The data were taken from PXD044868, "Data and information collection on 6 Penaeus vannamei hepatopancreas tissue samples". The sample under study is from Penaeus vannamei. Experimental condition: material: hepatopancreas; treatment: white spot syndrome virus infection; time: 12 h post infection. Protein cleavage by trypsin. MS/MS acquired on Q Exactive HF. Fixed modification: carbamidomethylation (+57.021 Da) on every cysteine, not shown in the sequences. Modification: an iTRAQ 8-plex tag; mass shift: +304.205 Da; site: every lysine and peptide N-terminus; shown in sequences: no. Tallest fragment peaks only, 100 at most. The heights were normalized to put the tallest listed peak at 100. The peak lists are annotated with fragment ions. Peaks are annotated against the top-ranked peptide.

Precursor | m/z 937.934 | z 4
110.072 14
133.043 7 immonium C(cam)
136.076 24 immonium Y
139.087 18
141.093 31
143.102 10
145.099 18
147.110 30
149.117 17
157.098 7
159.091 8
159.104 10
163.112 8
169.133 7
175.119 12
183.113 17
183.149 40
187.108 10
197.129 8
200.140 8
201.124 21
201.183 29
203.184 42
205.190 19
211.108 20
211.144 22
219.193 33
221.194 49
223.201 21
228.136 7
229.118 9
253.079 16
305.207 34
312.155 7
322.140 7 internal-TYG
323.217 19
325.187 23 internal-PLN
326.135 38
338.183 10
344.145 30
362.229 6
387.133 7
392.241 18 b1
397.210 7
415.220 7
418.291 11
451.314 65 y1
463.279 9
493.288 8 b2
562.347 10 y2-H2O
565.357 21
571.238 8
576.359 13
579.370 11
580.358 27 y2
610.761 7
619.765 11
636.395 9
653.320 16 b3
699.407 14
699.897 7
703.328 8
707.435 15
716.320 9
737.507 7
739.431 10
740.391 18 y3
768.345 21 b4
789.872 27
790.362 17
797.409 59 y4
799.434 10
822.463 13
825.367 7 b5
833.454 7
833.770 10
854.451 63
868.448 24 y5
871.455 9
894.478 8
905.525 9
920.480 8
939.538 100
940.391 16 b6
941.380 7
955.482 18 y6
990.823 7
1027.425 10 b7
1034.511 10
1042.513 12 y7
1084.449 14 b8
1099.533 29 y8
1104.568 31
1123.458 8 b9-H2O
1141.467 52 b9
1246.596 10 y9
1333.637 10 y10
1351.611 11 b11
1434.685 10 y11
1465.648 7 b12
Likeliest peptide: STCN(+0.98)GDSGGPLNLNGMTYGITSFGSSAGCEK (confident)
Modifications: deamidation on N4
Chemical formula: C141[13C]14H246N42[15N]2O57S3
Theoretical neutral mass: 3747.7276 Da
Intensity explained: 30%
Observed mass: 3747.707 Da